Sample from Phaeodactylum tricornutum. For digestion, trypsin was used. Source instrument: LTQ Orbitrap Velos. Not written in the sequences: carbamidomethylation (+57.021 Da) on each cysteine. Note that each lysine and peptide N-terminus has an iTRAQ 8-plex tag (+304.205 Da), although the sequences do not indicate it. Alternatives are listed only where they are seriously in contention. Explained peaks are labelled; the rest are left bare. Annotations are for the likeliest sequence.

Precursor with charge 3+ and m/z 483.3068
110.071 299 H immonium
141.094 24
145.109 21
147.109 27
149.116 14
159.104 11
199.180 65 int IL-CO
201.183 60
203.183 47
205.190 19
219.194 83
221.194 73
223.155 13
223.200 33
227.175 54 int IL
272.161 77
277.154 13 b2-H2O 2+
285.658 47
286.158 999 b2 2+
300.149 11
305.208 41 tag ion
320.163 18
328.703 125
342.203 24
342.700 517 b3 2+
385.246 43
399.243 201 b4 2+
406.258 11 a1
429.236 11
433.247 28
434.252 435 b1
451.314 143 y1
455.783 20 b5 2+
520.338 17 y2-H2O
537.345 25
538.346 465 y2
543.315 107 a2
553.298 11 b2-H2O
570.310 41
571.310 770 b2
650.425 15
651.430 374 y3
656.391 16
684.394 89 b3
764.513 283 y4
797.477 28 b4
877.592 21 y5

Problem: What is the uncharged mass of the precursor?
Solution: Take the m/z, subtract 1.00728, multiply what remains by 3, and you get 1446.899 Da.

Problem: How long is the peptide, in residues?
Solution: The peptide has 7 residues.

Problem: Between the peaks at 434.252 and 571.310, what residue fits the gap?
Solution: With a residue mass of 137.059, histidine (H) matches the gap of 137.058.

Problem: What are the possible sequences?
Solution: EHILLSK (very high)

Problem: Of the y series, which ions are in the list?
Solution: y1, y2, y3, y4 and y5.